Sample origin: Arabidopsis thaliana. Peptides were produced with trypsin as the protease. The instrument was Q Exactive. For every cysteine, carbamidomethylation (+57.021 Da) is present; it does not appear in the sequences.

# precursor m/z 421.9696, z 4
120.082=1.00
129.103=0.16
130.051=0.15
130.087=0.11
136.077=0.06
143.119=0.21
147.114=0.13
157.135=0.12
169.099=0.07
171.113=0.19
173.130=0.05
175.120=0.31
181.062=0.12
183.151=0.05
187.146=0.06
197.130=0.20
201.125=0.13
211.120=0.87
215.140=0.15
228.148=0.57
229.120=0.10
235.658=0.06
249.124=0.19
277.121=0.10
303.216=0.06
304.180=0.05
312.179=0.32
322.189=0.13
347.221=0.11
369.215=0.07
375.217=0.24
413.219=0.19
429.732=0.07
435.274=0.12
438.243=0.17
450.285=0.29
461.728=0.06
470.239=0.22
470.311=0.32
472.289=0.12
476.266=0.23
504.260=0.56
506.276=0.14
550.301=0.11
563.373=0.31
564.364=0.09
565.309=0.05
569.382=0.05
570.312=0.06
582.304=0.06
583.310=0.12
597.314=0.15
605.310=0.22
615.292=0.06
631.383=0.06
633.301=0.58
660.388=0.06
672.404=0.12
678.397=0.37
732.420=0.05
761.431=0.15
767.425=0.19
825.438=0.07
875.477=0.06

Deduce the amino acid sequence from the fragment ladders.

Precursor m/z 421.9696 at 4+ works out to 1683.849 Da neutral mass.

Take water plus a proton (19.018) as the start and read the y series from the C-terminus:
y1 147.114: +128.096 = K
y2 303.216: +156.102 = R
y3 450.285: +147.069 = F
y4 563.373: +113.088 = L/I
y5 678.397: +115.024 = D
y6 825.438: +147.041 = M(+15.99)
Gap from the last y ion to MH+: 859.42 = residues not identified by this step

The b series goes from the N-terminus, and its starting value is a proton (1.007):
b2 228.148: +227.141 = a gap that fits A + R, or L/I + N, or Q + V (order open)
b3 375.217: +147.069 = F
b4 504.260: +129.043 = E
b5 633.301: +129.041 = E

Given the precursor mass, the b ion at 633.301 and the y ion at 825.438 break bonds that are 227.12 apart: a gap that fits A + R, or L/I + N, or Q + V (order open)

The steps fix [gap 227.141]FEE[gap 227.12]M(+15.99)DLFRK, where a mass stands for residues that they leave open. Any L could be I.

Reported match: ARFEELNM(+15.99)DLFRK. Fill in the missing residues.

227.141 = AR (calculated 227.138)
227.12 = LN (calculated 227.127)
The whole peptide comes to 1683.840 Da, against 1683.849 measured.

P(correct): 99%
Assignments: imm(F) (120.08) | y1-H2O (129.10) | y1-NH3 (130.09) | y1 (147.11) | int DL-CO (201.13) | b2-NH3 (211.12) | b2 (228.15) | int DL (229.12) | int FE-CO (249.12) | int FE (277.12) | y2 (303.22) | int RF (304.18) | a3 (347.22) | b3 (375.22) | y6^2 (413.22) | y7-CH4SO^2 (438.24) | y3 (450.29) | y7-NH3^2 (461.73) | y7^2 (470.24) | a4 (476.27) | b4 (504.26) | y4 (563.37) | y9-H2O^2 (582.30) | a5 (605.31) | b5-H2O (615.29) | b5 (633.30) | y5-H2O (660.39) | y5 (678.40) | y6-CH4SO (761.43) | y6 (825.44) | y7-CH4SO (875.48)